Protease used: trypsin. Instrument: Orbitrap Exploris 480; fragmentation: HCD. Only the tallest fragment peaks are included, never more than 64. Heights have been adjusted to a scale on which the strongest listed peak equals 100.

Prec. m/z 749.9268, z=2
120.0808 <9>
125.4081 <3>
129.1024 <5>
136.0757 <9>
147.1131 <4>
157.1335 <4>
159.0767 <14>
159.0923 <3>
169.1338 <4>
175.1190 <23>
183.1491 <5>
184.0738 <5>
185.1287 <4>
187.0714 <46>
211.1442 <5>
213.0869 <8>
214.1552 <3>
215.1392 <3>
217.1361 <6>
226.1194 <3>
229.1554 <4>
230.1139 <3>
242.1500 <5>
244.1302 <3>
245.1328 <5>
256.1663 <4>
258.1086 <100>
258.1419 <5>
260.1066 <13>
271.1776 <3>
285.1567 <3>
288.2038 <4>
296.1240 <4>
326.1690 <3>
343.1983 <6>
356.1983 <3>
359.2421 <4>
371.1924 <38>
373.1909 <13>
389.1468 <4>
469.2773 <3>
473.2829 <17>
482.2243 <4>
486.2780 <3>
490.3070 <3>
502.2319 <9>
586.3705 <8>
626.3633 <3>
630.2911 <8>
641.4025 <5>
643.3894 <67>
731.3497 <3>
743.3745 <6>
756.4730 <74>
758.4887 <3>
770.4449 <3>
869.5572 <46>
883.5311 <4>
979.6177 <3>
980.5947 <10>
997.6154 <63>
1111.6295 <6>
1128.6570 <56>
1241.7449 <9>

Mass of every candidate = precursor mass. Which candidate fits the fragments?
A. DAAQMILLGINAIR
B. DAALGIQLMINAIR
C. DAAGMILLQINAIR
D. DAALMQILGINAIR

D, which is DAALMQILGINAIR. Matched b and y ions stand at 13 for A, 10 for B, 8 for C and 17 for D.

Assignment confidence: 99%
Peak labels: y1 (175.1190), y2 (288.2038), y3 (359.2421), y4 (473.2829), y5 (586.3705), y6 (643.3894), y7 (756.4730), y8 (869.5572), y9 (997.6154), y10 (1128.6570), y11 (1241.7449), b2 (187.0714), b3 (258.1086), b4 (371.1924), b5 (502.2319), b6 (630.2911), b7 (743.3745), y2-NH3 (271.1776), y6-NH3 (626.3633), y9-NH3 (980.5947), y10-NH3 (1111.6295), a2 (159.0767), a3 (230.1139), a4 (343.1983), internal AL-CO (157.1335), internal AL (185.1287), internal QI-CO (214.1552), internal LM-CO (217.1361), internal QI (242.1500), internal LM (245.1328), internal AAL (256.1663), internal MQ (260.1066), internal GIN (285.1567), internal LMQ (373.1909), internal LMQI (486.2780)